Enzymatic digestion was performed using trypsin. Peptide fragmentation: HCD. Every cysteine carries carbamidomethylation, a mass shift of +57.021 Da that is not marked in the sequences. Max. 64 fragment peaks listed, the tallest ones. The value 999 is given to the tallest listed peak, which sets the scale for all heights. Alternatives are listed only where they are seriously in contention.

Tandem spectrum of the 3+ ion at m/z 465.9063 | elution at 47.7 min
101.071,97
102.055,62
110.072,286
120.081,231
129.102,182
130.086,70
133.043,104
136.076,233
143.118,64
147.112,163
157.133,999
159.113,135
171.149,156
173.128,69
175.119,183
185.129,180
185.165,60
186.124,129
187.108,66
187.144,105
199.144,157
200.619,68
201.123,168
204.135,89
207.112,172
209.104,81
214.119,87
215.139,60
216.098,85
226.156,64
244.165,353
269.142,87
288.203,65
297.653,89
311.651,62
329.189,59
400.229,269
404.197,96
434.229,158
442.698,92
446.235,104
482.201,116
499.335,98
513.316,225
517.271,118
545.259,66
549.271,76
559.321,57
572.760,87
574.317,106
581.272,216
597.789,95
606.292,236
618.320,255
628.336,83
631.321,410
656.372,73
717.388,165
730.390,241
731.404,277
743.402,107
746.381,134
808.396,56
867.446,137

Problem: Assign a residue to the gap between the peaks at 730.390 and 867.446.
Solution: Gap of 137.056 observed, consistent with residue mass 137.059 for histidine (H).

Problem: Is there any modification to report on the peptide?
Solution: No modifications to list.

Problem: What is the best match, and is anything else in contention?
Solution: AINTEHVGGLCPK - 99%

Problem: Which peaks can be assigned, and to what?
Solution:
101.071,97 unknown
102.055,62 imm. E
110.072,286 imm. H
120.081,231 unknown
129.102,182 y1-H2O
130.086,70 y1-NH3
133.043,104 imm. C(cam)
136.076,233 unknown
143.118,64 unknown
147.112,163 y1
157.133,999 a2
159.113,135 unknown
171.149,156 unknown
173.128,69 unknown
175.119,183 unknown
185.129,180 b2
185.165,60 unknown
186.124,129 unknown
187.108,66 unknown
187.144,105 unknown
199.144,157 unknown
200.619,68 unknown
201.123,168 unknown
204.135,89 unknown
207.112,172 unknown
209.104,81 unknown
214.119,87 internal-VGG
215.139,60 unknown
216.098,85 unknown
226.156,64 y2-H2O
244.165,353 y2
269.142,87 unknown
288.203,65 unknown
297.653,89 unknown
311.651,62 unknown
329.189,59 unknown
400.229,269 unknown
404.197,96 y3
434.229,158 y8++
442.698,92 unknown
446.235,104 unknown
482.201,116 internal-NTEH
499.335,98 unknown
513.316,225 unknown
517.271,118 y4
545.259,66 unknown
549.271,76 y10++
559.321,57 unknown
572.760,87 unknown
574.317,106 unknown
581.272,216 unknown
597.789,95 y11-NH3++
606.292,236 y11++
618.320,255 unknown
628.336,83 unknown
631.321,410 y6
656.372,73 unknown
717.388,165 unknown
730.390,241 y7
731.404,277 unknown
743.402,107 unknown
746.381,134 unknown
808.396,56 unknown
867.446,137 y8